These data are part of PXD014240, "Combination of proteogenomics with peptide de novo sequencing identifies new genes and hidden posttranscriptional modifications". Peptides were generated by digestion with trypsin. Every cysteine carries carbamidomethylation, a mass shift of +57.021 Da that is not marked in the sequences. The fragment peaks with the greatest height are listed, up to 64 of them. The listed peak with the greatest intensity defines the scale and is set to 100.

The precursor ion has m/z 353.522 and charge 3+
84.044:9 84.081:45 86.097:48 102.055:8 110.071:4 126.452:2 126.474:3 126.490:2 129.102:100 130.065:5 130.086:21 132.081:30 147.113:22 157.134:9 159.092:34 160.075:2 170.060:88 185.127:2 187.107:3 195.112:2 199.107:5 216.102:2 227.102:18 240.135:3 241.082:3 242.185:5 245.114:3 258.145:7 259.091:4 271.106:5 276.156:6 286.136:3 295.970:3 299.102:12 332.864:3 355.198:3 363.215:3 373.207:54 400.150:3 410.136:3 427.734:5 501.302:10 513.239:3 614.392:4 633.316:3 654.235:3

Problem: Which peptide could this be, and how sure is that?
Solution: WEELKPEK
Confidence: 0.99

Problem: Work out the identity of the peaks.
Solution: 147.113 is y1; 276.156 is y2; 373.207 is y3; 187.107 is y3(2+); 501.302 is y4; 614.392 is y5; 129.102 is y1-H2O; 130.086 is y1-NH3; 258.145 is y2-H2O; 355.198 is y3-H2O; 363.215 is y6-H2O(2+); 427.734 is y7-H2O(2+); 84.044 is imm(E-H2O); 84.081 is imm(K-NH3); 86.097 is imm(L/I); 102.055 is imm(E); 159.092 is imm(W)

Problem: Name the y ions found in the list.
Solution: y1, y2, y3, y4 and y5.

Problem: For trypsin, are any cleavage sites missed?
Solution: No missed sites.

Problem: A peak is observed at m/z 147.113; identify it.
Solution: The peak at m/z 147.113 is assigned to y1, which represents the last residue (K), charge 1+.